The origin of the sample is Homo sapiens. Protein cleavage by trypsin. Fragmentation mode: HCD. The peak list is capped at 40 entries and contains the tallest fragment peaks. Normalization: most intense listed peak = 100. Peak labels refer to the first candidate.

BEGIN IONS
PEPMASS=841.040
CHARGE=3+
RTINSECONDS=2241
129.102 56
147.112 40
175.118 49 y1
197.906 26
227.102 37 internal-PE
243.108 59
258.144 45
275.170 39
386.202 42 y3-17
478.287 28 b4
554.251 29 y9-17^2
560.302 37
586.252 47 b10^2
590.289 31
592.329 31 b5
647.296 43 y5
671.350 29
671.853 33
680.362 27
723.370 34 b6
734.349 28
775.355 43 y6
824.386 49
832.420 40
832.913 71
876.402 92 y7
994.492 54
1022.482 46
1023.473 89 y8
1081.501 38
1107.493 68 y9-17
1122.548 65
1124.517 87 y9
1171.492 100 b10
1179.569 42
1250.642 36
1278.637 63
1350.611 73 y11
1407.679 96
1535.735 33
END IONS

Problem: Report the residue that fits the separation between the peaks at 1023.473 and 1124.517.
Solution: Difference 101.044, in line with threonine (T) (residue mass 101.048).

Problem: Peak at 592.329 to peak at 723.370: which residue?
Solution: Between the peaks lies a gap of 131.041, matching methionine (M), for which the residue mass is 131.040.

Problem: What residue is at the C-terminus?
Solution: It is arginine (R).

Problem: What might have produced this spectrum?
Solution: RHLANMM[Oxidation]GEDPETFTQEDIDR
Confidence: highly likely